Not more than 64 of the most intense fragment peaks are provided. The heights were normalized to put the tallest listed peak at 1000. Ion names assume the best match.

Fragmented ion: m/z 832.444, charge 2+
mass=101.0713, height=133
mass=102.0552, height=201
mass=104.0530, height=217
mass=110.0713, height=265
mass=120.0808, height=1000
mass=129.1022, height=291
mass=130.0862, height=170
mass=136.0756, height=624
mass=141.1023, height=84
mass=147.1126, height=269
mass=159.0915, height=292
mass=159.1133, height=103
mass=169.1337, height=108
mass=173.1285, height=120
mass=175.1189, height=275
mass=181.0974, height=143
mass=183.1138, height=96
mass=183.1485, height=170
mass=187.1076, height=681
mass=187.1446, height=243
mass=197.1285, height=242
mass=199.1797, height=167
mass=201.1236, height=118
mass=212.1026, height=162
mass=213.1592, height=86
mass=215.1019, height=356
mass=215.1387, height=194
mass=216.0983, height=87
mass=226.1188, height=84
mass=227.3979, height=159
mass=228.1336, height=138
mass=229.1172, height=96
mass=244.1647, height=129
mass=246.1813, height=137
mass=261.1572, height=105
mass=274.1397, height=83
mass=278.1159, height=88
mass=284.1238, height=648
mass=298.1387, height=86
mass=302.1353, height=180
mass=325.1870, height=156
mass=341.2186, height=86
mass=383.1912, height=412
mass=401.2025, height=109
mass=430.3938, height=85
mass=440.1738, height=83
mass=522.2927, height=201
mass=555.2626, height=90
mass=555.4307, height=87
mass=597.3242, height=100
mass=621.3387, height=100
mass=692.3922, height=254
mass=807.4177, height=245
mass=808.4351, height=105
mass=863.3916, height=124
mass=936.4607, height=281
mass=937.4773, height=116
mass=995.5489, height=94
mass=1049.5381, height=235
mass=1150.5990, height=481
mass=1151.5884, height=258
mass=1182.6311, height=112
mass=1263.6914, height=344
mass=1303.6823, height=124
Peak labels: 147.1126 (y1); 246.1813 (y2); 522.2927 (y4); 692.3922 (y6); 807.4177 (y7); 936.4607 (y8); 1049.5381 (y9); 1150.5990 (y10); 1263.6914 (y11); 215.1019 (b2); 302.1353 (b3); 401.2025 (b4); 129.1022 (y1-H2O); 130.0862 (y1-NH3); 284.1238 (b3-H2O); 383.1912 (b4-H2O); 597.3242 (b6-H2O); 187.1076 (a2); 274.1397 (a3); 187.1446 (internal LT-CO); 197.1285 (internal LT-H2O); 201.1236 (internal EV-CO); 213.1592 (internal VL); 215.1387 (internal LT); 229.1172 (internal EV); 261.1572 (internal IF); 102.0552 (immonium E); 120.0808 (immonium F)
Hits:
#1 DVSVLTIEDGIFEVK (prob. 99%)
PTMs: none | Monoisotopic mass: 1662.8716 Da | Share of listed intensity explained: 59% | Neutral mass: 1662.873 Da | Termini: one end was not made by the enzyme

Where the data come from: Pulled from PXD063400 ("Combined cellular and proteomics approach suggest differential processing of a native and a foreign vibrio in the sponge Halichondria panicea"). The sample: organism: Halichondria panicea; material: dissociated sponge cells. Proteolytic enzyme: trypsin. Spectra were recorded on Q Exactive Plus using HCD fragmentation.